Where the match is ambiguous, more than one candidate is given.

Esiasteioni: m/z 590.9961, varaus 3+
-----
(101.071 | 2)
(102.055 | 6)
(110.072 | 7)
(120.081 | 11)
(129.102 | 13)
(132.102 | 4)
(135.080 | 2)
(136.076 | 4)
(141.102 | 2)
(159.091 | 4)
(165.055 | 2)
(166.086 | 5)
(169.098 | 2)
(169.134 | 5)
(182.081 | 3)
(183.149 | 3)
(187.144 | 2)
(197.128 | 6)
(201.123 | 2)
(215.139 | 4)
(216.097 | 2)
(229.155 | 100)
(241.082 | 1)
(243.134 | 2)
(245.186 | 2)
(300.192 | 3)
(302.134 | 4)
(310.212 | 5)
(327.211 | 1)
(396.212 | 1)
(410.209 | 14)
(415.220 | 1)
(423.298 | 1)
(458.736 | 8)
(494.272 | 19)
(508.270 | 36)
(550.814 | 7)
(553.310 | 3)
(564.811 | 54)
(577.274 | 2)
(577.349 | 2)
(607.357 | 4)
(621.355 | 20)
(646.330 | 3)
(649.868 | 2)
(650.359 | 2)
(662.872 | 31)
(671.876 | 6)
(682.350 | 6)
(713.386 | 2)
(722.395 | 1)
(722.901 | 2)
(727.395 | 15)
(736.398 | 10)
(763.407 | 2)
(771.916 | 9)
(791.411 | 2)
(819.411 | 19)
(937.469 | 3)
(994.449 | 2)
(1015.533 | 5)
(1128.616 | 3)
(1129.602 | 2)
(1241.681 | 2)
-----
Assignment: RVAPEEHPVLLTEAPL [0.99]
Modified residues: none; Calculated monoisotopic mass: 1769.9676 Da; Mass error: -0.6 ppm; Matched intensity: 80%; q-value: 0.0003; Measured neutral mass: 1769.966 Da
Fragment ions:
132.102 y1 +L
229.155 y2 +P
300.192 y3 +A
327.211 b3 +RVA
553.310 b5 +PE
682.350 b6 +E
819.411 b7 +H
410.209 b7^2
458.736 b8^2 +P
1015.533 b9 +V
508.270 b9^2
1128.616 b10 +L
564.811 b10^2
621.355 b11^2 +L
671.876 b12^2 +T
736.398 b13^2 +E
771.916 b14^2 +A
120.081 b2-NH3^2
662.872 b12-H2O^2
727.395 b13-H2O^2
763.407 b14-NH3^2
791.411 a7
141.102 internal-AP-CO
169.098 internal-AP
169.134 internal-PV-CO
187.144 internal-LT-CO
197.128 internal-PV
215.139 internal-LT
302.134 internal-TEA
310.212 internal-PVL
415.220 internal-LTEA
423.298 internal-PVLL
102.055 immonium E
110.072 immonium H

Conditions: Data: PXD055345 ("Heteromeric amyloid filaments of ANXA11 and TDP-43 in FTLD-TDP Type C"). Species sampled: Homo sapiens. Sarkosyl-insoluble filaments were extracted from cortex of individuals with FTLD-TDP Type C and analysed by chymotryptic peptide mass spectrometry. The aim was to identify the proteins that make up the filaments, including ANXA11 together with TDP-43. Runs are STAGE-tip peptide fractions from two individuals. The sample: material: prefrontal cortex, sarkosyl-insoluble filament extract; clinical group: FTLD-TDP type C; extract: sarkosyl-insoluble, chymotrypsin digest; fraction: 3. Proteolysis was carried out with chymotrypsin. Spectra were recorded on Q Exactive Plus using HCD fragmentation.